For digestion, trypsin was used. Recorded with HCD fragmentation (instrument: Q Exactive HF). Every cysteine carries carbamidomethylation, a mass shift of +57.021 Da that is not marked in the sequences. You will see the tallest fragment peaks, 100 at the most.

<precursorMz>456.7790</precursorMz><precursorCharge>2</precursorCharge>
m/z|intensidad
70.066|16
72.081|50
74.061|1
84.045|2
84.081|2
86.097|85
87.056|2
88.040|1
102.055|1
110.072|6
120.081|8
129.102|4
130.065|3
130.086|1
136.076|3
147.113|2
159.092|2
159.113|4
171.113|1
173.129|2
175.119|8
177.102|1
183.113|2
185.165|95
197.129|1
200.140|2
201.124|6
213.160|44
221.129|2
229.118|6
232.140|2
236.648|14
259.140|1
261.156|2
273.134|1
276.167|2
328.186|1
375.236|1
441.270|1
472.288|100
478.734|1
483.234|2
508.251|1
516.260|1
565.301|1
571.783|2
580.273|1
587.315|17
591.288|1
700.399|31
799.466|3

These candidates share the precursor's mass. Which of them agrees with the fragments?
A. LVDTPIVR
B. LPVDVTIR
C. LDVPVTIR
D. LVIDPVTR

Answer D: LVIDPVTR. Matched b and y ions per candidate: 5 for A, 2 for B, 4 for C and 10 for D.

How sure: confident, 99%
Annotation:
* 175.119 = y1
* 276.167 = y2
* 375.236 = y3
* 472.288 = y4
* 236.648 = y4++
* 587.315 = y5
* 700.399 = y6
* 799.466 = y7
* 213.160 = b2
* 441.270 = b4
* 259.140 = y2-NH3
* 185.165 = a2
* 173.129 = int(VT-CO)
* 183.113 = int(VT-H2O)
* 197.129 = int(PV)
* 201.124 = int(VT)
* 229.118 = int(ID)
* 328.186 = int(VID)
* 70.066 = imm(P)
* 72.081 = imm(V)
* 74.061 = imm(T)
* 86.097 = imm(L/I)
* 88.040 = imm(D)